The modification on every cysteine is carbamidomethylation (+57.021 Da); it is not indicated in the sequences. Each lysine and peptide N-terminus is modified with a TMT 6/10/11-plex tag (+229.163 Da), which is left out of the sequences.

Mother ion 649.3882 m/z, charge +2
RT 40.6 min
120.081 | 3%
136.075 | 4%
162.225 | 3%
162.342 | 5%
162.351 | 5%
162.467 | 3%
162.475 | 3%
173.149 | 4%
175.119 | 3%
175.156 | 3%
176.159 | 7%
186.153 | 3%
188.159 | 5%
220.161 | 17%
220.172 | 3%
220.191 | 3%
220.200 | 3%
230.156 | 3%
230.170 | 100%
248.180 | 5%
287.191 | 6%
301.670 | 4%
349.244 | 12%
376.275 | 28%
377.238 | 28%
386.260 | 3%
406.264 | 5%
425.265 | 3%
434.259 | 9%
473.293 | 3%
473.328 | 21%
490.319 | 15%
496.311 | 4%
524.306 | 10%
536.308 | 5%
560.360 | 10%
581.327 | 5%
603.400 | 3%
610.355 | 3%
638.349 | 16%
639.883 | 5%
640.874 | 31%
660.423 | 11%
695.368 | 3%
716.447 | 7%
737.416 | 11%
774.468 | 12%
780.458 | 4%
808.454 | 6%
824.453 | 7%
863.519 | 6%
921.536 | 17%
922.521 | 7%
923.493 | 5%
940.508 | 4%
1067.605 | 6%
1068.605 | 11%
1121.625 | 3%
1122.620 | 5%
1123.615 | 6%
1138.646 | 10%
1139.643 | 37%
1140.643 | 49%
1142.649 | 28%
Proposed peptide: FFNGLNK, 0.99
PTMs: only the fixed ones; Theoretical neutral mass: 1296.7596 Da; Mass error: +1.7 ppm; Order not fixed by the main ion series: none
Peak labels:
  376.28 y1
  490.32 y2
  603.40 y3
  660.42 y4
  774.47 y5
  921.54 y6
  377.24 b1
  524.31 b2
  638.35 b3
  695.37 b4
  808.45 b5
  473.29 y2-NH3
  349.24 a1
  496.31 a2
  610.36 a3
  780.46 a5
  640.87 prec-NH3^2
  120.08 imm. F
  230.17 tag ion

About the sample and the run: The biological source of the sample is Oceanidesulfovibrio marinus. Recorded for this sample: run type: fraction series; strain: CS1; material: cells. Enzyme used for proteolysis: trypsin. Peptides were fragmented with HCD and the spectra were recorded on Q Exactive Plus.